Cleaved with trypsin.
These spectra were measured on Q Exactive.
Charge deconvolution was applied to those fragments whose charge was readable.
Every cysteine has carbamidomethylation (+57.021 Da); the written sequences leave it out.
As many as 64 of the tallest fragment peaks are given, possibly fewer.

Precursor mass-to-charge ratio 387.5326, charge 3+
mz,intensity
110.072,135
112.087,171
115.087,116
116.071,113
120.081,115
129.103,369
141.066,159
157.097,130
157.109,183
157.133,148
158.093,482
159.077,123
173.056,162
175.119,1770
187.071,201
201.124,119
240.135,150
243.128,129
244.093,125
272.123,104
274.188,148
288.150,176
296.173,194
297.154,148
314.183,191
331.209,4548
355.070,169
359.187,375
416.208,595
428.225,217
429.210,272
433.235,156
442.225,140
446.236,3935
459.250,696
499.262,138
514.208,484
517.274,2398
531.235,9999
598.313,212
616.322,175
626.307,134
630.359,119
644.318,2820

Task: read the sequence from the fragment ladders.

Precursor (3+) at m/z 387.5326: neutral mass 1159.576 Da.

In the y series, reading runs from the C-terminus and begins at water plus a proton (19.018):
y1 175.119: +156.101 = R
y2 274.188: +99.069 = V
y3 331.209: +57.021 = G
y4 446.236: +115.027 = D
y5 517.274: +71.038 = A
y6 630.359: +113.085 = L/I
Step from the last y ion to MH+: 530.22 = a stretch of undetermined residues

b ions, from the N-terminus, starting at a proton (1.007):
b2 288.150: +287.143 = a gap consistent with M + R, or T + W
b3 359.187: +71.037 = A
b4 416.208: +57.021 = G
b5 531.235: +115.027 = D
b6 644.318: +113.083 = L/I

These steps get as far as {287.143}AGDLADGVR, leaving the gaps open. Any L could be I.

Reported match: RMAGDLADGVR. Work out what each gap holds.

The gap of 287.143 is RM, calculated 287.142.
Its calculated mass is 1159.577 Da, and the precursor gives 1159.576.

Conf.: 0.99
Matched peaks: 175.119 (y1), 274.188 (y2), 331.209 (y3), 446.236 (y4), 517.274 (y5), 630.359 (y6), 288.150 (b2), 359.187 (b3), 416.208 (b4), 531.235 (b5), 644.318 (b6), 157.109 (y1-H2O), 158.093 (y1-NH3), 314.183 (y3-NH3), 428.225 (y4-H2O), 429.210 (y4-NH3), 499.262 (y5-H2O), 514.208 (b5-NH3), 626.307 (b6-H2O), 616.322 (a6), 129.103 (int. GV-CO), 157.097 (int. GV), 159.077 (int. AD-CO), 173.056 (int. GD), 187.071 (int. AD), 244.093 (int. AGD), 272.123 (int. DGV), 112.087 (imm(R-NH3))